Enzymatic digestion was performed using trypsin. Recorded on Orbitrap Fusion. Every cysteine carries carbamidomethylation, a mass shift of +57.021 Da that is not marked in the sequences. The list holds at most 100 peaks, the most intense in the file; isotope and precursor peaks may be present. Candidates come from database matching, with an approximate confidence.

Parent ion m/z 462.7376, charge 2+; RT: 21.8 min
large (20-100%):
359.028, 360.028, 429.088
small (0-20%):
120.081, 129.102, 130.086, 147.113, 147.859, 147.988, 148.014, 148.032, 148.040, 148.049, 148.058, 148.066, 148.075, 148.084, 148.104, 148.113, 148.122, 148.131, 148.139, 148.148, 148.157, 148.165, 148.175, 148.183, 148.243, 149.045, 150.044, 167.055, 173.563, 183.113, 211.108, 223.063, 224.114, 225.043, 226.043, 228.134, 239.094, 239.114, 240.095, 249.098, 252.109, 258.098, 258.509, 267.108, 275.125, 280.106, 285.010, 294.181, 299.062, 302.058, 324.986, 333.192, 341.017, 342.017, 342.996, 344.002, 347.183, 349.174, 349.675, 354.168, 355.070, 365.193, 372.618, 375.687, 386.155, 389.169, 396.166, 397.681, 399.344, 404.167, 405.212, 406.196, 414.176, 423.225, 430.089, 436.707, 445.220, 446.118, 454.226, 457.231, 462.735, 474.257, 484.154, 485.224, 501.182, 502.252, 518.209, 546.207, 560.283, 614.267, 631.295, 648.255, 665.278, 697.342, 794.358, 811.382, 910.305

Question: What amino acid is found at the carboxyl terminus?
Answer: Lysine (K).

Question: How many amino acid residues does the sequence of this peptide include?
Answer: Peptide length = 7 residues.

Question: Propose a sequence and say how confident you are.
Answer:
  LNHHEFK, 99%

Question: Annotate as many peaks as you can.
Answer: [(120.081, "imm. F"), (129.102, "y1-H2O"), (130.086, "y1-NH3"), (147.113, "y1"), (211.108, "b2-NH3"), (228.134, "b2"), (294.181, "y2"), (347.183, "b3-H2O"), (349.174, "y5^2+"), (349.675, "y5^2+ isotope"), (365.193, "b3"), (397.681, "y6-NH3^2+"), (405.212, "y3-H2O"), (406.196, "y6^2+"), (423.225, "y3"), (454.226, "p-NH3^2+"), (462.735, "p^2+"), (474.257, "a4"), (485.224, "b4-NH3"), (502.252, "b4"), (560.283, "y4"), (614.267, "b5-NH3"), (631.295, "b5"), (697.342, "y5"), (794.358, "y6-NH3"), (811.382, "y6")]

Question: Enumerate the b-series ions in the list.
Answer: b2, b3, b4 and b5.

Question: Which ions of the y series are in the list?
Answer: y1, y2, y3, y4, y5 and y6.

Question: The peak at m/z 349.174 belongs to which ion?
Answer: The peak at m/z 349.174 is assigned to y5^2+, which represents the last 5 residues (HHEFK), charge 2+.

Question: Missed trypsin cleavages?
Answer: Count: 0.